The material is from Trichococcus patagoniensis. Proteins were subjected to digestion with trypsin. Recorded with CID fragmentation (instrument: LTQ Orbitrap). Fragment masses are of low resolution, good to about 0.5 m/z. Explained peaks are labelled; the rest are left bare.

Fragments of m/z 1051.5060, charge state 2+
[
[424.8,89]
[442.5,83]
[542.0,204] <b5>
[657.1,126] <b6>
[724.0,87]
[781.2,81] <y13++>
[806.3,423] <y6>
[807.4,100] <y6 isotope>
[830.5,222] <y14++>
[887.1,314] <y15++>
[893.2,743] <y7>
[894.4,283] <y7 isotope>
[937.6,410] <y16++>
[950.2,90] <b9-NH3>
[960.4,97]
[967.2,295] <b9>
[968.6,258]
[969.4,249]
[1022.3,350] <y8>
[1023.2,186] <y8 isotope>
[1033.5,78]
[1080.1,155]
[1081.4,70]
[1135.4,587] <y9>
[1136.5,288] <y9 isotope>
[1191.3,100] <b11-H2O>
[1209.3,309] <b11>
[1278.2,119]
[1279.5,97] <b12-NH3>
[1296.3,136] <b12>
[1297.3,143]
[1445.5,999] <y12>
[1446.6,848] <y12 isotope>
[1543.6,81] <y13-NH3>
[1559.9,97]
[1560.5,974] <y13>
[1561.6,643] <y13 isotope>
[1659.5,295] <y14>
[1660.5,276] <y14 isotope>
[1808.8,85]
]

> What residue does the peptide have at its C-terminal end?
Methionine, written M.

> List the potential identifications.
DITIVDPNVIESPEREEM[Oxidation] (confidence 99%)

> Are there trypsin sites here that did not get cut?
1 missed: after R15.

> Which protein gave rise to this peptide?
Peptidoglycan/xylan/chitin deacetylase (PgdA/CDA1 family) (C8U37_10888, A0A2T5IL22), residues 442 to 459.